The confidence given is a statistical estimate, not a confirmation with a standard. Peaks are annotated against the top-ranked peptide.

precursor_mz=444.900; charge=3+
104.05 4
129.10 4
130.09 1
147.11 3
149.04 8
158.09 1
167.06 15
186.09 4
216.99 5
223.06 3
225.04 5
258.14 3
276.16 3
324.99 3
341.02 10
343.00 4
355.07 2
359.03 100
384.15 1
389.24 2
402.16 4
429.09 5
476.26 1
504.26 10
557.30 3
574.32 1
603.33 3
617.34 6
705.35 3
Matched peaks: 104.05 is Imm-M, 129.10 is y1-H2O, 186.09 is b2, 402.16 is b4, 276.16 is y2, 258.14 is y2-H2O, 557.30 is y5-NH3, 147.11 is y1, 705.35 is y6, 389.24 is y3, 130.09 is y1-NH3, 158.09 is a2, 574.32 is y5, 384.15 is b4-H2O
Candidates:
1) NATDILMQGLEK | almost certain, 99%
Mods: none; Monoisotopic mass: 1331.6755 Da; Intensity explained: 17%; Source protein: Glutamine--fructose-6-phosphate aminotransferase [isomerizing] (glmS, Q8DTY0); Precursor neutral mass: 1331.678 Da; Order not fixed by the main ion series: N1-A2, T3-D4, Q8-G9

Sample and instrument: The sample material stems from Streptococcus mutans serotype C. Sample details: material: cytoplasmic membrane; medium: Terleckyj defined medium; genotype: sfp deletion. The protein sample was treated with trypsin for digestion. What were the spectra measured on? Q Exactive HF.